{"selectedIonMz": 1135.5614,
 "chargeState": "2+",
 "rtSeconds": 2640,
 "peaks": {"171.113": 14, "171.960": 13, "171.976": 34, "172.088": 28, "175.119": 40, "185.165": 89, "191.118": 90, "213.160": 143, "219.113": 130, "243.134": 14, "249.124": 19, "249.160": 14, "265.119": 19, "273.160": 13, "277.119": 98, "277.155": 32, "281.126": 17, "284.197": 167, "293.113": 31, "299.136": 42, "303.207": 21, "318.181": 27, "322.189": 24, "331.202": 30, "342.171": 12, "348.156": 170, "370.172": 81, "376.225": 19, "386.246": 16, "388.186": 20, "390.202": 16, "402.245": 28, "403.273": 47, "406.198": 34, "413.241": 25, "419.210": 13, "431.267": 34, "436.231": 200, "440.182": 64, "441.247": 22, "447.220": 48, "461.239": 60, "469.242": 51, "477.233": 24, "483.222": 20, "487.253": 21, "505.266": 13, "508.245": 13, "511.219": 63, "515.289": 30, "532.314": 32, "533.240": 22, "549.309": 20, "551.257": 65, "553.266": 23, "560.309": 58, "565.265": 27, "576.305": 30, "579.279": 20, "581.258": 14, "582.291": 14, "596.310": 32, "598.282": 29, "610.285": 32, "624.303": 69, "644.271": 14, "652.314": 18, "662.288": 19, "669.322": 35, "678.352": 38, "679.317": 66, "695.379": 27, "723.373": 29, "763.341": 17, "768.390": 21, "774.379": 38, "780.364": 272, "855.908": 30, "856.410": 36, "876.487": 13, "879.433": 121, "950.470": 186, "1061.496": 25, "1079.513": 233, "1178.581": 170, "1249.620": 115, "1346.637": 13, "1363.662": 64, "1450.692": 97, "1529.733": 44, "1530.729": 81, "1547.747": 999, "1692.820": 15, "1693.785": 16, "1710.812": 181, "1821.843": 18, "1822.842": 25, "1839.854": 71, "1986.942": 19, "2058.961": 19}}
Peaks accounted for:
175.119 y1+ +R
322.189 y2+ +F
436.231 y3+ +N
551.257 y4+ +D
679.317 y5+ +Q
780.364 y6+ +T
879.433 y7+ +V
950.470 y8+ +A
1079.513 y9+ +E
1178.581 y10+ +V
1249.620 y11+ +A
1363.662 y12+ +N
1450.692 y13+ +S
1547.747 y14+ +P
774.379 y14++
1710.812 y15+ +Y
855.908 y15++
1839.854 y16+ +E
213.160 b2+ +LV
284.197 b3+ +A
431.267 b4+ +F
560.309 b5+ +E
723.373 b6+ +Y
662.288 y5-NH3+
763.341 y6-NH3+
1061.496 y9-H2O+
1346.637 y12-NH3+
1529.733 y14-H2O+
1530.729 y14-NH3+
1693.785 y15-NH3+
1821.843 y16-H2O+
1822.842 y16-NH3+
185.165 a2+
403.273 a4+
532.314 a5+
695.379 a6+
171.113 VA internal
191.118 AF-CO internal
219.113 AF internal
249.124 FE-CO internal
265.119 EY-CO internal
277.119 FE internal
281.126 PSN-H2O internal
293.113 EY internal
299.136 PSN internal
318.181 VAF internal
348.156 AFE internal
370.172 PSNA internal
440.182 FEY internal
469.242 PSNAV internal
511.219 AFEY internal
598.282 PSNAVE internal
856.410 y15++ iso1
What it could be:
1) LVAFEYPSNAVEAVTQDNFR (very strong)
Elemental formula: C102H152N26O33
Calculated monoisotopic mass: 2269.1015 Da
Mass error: +3.0 ppm
Matched intensity: 81%
Bonds covered: 18 of 19
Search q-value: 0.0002
Precursor neutral mass: 2269.108 Da

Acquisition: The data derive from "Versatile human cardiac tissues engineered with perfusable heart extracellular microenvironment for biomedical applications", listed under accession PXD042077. This one is from Sus scrofa domesticus. enzyme=trypsin. Tandem mass spectra were obtained on Q Exactive HF by means of HCD fragmentation.